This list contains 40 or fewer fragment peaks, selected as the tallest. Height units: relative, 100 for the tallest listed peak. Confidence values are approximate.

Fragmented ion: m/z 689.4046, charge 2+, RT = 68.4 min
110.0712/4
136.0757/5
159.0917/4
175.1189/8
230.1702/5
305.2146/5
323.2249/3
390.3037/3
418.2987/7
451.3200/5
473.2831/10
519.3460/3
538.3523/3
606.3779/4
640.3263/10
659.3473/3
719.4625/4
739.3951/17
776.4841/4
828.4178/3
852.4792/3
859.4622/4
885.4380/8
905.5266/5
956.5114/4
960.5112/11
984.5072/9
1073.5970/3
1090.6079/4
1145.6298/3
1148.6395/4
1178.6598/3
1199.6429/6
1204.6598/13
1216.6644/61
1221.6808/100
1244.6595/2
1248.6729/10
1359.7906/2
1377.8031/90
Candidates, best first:
1) [TMTpro]-LTSLGEGQLR (confidence 0.99)
Theoretical neutral mass: 1376.7948 Da
Precursor error: -0.1 ppm
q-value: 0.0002
Source protein: Leucine-rich repeat and fibronectin type-III domain-containing protein 3 (Lrfn3, B0BNK7)
Species: Rattus norvegicus
Measured neutral mass: 1376.795 Da
Peak assignments:
- parent, 1377.8031
- y9, 960.5112
- y4, 473.2831
- y1, 175.1189
- b1, 418.2987
- intact tag, 305.2146
- b6, 905.5266
- y8, 859.4622
- b4, 719.4625
- b3, 606.3779
- b5, 776.4841
- b8, 1090.6079
- a1, 390.3037
- y6, 659.3473
- b2, 519.3460

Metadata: The biological source of the sample is Rattus norvegicus. Conditions of this sample: material: hippocampus; time: young adult (8 weeks old at start); tmt mix: ethanol gavage and water gavage rats; fraction: 5. Proteolysis was carried out with trypsin. Spectra from Q Exactive HF.